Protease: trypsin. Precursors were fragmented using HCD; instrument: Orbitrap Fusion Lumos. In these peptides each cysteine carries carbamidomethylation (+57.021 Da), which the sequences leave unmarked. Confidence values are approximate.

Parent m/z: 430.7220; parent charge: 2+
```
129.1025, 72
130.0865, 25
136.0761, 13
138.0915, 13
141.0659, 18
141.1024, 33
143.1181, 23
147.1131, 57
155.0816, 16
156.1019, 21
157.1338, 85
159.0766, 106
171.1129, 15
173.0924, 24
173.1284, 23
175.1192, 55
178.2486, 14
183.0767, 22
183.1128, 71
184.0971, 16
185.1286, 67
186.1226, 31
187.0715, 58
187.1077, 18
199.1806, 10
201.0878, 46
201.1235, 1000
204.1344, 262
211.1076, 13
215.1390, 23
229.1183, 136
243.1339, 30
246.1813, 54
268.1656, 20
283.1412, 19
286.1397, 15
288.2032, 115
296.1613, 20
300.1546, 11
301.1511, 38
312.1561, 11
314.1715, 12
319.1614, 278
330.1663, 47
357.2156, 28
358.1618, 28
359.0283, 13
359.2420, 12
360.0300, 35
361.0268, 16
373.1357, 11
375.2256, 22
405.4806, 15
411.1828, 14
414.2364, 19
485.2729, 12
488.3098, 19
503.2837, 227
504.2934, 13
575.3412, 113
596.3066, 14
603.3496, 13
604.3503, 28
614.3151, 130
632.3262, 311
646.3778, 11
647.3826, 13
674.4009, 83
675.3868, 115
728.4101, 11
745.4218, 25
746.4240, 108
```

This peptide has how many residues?
Residues: 8.

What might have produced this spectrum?
DLEAIN(deam)GK (high)

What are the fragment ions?
147.11 (y1), 204.13 (y2), 319.16 (y3), 503.28 (y5), 632.33 (y6), 229.12 (b2), 358.16 (b3), 129.10 (y1-H2O), 130.09 (y1-NH3), 186.12 (y2-H2O), 187.11 (y2-NH3), 301.15 (y3-H2O), 414.24 (y4-H2O), 614.32 (y6-H2O), 211.11 (b2-H2O), 201.12 (a2), 330.17 (a3), 157.13 (internal AI-CO), 173.09 (internal EA-CO), 183.08 (internal EA-H2O), 185.13 (internal AI), 201.09 (internal EA), 215.14 (internal LE-CO), 243.13 (internal LE), 286.14 (internal IN(deam)G), 296.16 (internal LEA-H2O), 300.15 (internal AIN(deam)), 314.17 (internal LEA)

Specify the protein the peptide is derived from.
Pyruvate, phosphate dikinase (Moth_0607, Q2RKV2), residues 73 to 80; the same sequence is also encoded elsewhere (other genes: 1).

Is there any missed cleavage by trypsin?
Missed sites: 0.

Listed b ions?
b2 and b3.